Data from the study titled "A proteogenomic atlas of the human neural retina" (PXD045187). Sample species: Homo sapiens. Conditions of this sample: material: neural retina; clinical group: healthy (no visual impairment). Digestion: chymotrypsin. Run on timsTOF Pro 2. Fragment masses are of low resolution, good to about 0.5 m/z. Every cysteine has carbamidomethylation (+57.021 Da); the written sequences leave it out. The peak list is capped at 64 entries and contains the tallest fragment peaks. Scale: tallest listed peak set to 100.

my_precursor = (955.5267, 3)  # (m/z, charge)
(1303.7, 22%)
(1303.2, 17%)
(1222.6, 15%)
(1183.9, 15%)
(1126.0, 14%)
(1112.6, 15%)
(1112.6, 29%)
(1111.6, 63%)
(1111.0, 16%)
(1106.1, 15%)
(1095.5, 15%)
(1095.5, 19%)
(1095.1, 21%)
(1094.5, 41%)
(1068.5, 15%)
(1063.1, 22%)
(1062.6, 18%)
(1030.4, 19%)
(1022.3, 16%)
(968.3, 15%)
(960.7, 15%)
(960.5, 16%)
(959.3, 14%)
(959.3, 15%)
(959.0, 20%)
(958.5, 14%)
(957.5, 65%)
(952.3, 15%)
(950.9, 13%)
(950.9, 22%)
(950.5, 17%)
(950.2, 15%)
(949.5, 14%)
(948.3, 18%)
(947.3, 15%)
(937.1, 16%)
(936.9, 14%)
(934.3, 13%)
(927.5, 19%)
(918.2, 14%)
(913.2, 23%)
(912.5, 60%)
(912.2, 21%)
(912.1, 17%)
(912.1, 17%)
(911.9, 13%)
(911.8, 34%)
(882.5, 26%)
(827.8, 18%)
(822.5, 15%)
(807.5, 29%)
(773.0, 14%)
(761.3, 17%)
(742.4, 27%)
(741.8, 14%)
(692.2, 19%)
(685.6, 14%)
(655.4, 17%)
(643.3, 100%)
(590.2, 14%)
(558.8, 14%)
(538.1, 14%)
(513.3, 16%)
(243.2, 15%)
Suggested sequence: GNDKLIKEGDIVKRTGAIVDVPVGEEL - 55%
Fragment matches: y6 = 643.3, y7 = 742.4, b20²⁺ = 1062.6, b21²⁺ = 1111.6, b25²⁺ = 1303.2, b26³⁺ = 911.8, y2-H2O = 243.2